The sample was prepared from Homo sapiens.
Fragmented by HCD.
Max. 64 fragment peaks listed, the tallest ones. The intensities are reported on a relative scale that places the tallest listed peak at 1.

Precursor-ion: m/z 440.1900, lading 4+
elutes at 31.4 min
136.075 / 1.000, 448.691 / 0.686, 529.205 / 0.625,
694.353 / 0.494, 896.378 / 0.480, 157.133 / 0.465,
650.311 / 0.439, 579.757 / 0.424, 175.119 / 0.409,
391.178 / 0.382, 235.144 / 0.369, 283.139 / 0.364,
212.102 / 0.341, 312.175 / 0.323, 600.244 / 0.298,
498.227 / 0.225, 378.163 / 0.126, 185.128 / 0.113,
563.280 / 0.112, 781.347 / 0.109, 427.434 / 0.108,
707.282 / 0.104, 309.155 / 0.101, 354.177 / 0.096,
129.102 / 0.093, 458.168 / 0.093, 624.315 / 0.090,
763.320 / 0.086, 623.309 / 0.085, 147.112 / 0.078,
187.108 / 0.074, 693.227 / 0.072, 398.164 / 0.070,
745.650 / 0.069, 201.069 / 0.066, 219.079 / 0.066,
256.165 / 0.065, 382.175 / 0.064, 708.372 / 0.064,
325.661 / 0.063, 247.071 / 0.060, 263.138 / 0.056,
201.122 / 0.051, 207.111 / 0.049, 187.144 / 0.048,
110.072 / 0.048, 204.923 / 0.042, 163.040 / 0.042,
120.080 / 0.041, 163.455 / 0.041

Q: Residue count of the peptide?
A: Its length is 15 residues.

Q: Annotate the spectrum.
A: 175.119: y1 +R | 312.175: y2 +H | 563.280: y4 +NH | 650.311: y5 +S | 325.661: y5^2 | 781.347: y6 +M | 391.178: y6^2 | 896.378: y7 +N(+0.98) | 448.691: y7^2 | 498.227: y8^2 +V | 579.757: y9^2 +Y | 247.071: b2 +MD | 458.168: b4 +PN | 529.205: b5 +A | 600.244: b6 +A | 382.175: y6-H2O^2 | 219.079: a2 | 212.102: int PN | 235.144: int YV-CO | 263.138: int YV | 283.139: int PNA | 354.177: int PNAA | 378.163: int YVN(+0.98) | 398.164: int DPNA | 110.072: imm. H | 136.075: imm. Y

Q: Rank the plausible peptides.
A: MDPNAAYVN(+0.98)MSNHHR (prob. 99%)

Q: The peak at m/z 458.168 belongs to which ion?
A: At m/z 458.168 the ion is b4, which denotes the first 4 residues (MDPN), charge 1+.